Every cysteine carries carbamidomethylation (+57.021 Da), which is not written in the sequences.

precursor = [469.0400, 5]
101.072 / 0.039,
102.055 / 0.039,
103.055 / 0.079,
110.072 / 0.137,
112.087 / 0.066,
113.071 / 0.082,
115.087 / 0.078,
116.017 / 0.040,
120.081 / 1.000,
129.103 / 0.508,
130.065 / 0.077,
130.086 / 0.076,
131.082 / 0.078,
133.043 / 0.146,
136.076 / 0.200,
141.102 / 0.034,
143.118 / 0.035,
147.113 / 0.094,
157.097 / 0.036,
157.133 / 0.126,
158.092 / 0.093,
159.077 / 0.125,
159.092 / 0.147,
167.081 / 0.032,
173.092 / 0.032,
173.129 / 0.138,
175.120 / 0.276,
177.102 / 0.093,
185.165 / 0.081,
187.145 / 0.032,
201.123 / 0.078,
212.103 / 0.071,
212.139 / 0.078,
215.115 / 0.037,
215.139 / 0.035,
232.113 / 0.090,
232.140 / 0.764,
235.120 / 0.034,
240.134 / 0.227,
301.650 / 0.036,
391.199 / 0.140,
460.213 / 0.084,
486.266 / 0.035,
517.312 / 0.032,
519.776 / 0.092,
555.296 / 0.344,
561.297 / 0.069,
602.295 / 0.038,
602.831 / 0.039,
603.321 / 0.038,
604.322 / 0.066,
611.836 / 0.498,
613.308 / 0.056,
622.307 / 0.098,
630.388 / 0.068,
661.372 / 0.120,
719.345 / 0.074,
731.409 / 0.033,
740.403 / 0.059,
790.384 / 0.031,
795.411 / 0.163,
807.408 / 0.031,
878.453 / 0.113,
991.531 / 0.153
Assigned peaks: y_1 +R (175.120), y_2 +G (232.140), y_5 +TLD (561.297), y_7 +PH (795.411), y_9++ +SR (519.776), y_10++ +A (555.296), y_11++ +L (611.836), y_12++ +V (661.372), y_14++ +GT (740.403), b_3 +FKD (391.199), y_1-NH3 (158.092), y_2-NH3 (215.115), y_11-H2O++ (602.831), y_11-NH3++ (603.321), y_14-H2O++ (731.409), int VG-CO (129.103), int GT-CO (131.082), int VG (157.097), int GT (159.077), int TV-CO (173.129), int TL-CO (187.145), int TV (201.123), int TL (215.139), int PH (235.120), imm. H (110.072), imm. R-NH3 (112.087), imm. F (120.081), imm. C(cam) (133.043)
Likeliest peptide: FKDPN[Deamidated]CVGTVLASRPHTLDGR
Assignment confidence: 0.65
Runners-up: FKDPNCVGTVLASRPHTLDGR at M+1 0.35
Protein's organism: Homo sapiens

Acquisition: Sample from Homo sapiens. Sample details: material: peripheral blood mononuclear cells; treatment: untreated control; extract: cytoplasmic proteins; method: LC-MS/MS, Q Exactive. The protein sample was treated with trypsin for digestion. The method of fragmentation was HCD.